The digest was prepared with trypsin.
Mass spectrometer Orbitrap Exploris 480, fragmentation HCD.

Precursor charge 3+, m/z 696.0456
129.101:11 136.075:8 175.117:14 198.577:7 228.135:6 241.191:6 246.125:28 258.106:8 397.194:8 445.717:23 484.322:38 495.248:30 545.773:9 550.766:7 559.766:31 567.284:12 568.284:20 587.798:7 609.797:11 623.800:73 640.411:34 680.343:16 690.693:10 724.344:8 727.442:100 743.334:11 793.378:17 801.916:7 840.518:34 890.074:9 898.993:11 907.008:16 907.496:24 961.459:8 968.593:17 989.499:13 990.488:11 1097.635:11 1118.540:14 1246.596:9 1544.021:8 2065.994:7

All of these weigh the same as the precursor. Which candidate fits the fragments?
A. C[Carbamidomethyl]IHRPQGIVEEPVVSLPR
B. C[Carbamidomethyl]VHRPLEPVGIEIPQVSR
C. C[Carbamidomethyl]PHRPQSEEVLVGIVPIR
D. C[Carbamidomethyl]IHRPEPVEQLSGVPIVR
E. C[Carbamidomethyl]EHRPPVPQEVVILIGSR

C[Carbamidomethyl]IHRPEPVEQLSGVPIVR, option D.

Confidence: 99%
Assignments: 727.44: y7 | 623.80: b10 2+ | 484.32: y4 | 840.52: y8 | 640.41: y6 | 559.77: b9 2+ | 495.25: b8 2+ | 246.13: a2 | 445.72: b7 2+ | 968.59: y9 | 793.38: b6 | 907.01: y16 2+ | 680.34: b11 2+ | 1118.54: b9 | 175.12: y1 | 989.50: b8 | 567.28: b4 | 1097.64: y10 | 1246.60: b10 | 258.11: internal-EQ | 397.19: b6 2+ | 550.77: b9-H2O 2+ | 801.92: b14 2+